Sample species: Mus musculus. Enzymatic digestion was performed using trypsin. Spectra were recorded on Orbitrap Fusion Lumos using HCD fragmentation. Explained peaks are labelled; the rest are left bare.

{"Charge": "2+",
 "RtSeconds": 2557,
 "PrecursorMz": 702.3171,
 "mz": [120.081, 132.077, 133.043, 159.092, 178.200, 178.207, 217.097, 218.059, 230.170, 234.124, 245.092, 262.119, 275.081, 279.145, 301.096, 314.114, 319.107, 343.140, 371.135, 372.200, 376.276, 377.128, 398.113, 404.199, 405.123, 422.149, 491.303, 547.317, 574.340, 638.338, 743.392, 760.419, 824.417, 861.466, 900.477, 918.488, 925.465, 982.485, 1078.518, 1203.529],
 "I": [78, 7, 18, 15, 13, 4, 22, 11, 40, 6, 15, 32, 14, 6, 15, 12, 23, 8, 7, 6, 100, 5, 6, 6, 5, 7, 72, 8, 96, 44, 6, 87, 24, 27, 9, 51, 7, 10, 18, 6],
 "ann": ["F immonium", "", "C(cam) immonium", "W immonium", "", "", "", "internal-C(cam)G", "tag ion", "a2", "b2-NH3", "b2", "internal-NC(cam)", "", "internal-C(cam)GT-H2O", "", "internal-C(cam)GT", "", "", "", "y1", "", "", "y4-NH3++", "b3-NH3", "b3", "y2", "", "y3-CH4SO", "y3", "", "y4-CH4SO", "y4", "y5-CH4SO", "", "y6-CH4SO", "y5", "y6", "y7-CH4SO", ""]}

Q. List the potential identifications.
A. FNC(cam)GTWM(ox)DK(tmt)
Chance of being right: 99%